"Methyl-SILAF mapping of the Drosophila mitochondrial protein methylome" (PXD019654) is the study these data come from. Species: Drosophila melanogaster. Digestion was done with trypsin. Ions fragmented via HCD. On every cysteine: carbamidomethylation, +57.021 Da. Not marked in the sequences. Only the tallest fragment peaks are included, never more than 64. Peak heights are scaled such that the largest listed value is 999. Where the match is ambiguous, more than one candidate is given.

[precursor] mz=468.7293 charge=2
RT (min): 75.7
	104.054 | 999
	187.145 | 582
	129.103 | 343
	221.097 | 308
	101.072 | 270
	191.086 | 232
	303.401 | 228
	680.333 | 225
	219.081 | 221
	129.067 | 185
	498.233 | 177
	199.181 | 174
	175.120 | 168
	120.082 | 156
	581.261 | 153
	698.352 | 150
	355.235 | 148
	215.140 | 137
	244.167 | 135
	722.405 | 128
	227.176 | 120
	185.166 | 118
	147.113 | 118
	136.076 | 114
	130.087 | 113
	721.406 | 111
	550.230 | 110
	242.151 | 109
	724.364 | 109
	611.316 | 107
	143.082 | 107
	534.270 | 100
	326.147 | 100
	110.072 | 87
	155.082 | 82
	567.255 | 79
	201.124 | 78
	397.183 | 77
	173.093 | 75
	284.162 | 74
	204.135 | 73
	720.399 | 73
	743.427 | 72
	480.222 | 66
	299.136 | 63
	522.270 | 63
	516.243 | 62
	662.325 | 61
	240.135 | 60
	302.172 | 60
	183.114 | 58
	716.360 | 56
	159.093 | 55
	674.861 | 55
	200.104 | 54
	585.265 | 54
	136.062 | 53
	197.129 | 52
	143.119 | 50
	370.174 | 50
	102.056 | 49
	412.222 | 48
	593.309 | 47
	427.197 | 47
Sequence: AGAGSATLSMA, almost certain
PTMs: none | Monoisotopic mass: 935.4382 Da | Error: +6.2 ppm | Share of listed intensity explained: 35% | Backbone bonds with an ion: 5 of 10 | From protein: Malate dehydrogenase, mitochondrial (Mdh2, Q9VEB1) | Position in protein: 242-252 | Species: Drosophila melanogaster | Specificity: one end was not made by the enzyme | Residues whose order the peaks leave open: A1-G2, S5-T7, L8-S9, M10-A11
Fragment matches: a2 101.072, immonium M 104.054, b2 129.067, b3 200.104, y2 221.097, internal TLS-H2O 284.162, internal TLS 302.172, b5-H2O 326.147, b6-H2O 397.183, b7-H2O 498.233, b7 516.243, b8-H2O 611.316, y7-H2O 662.325, y7 680.333, b9-H2O 698.352, b9 716.360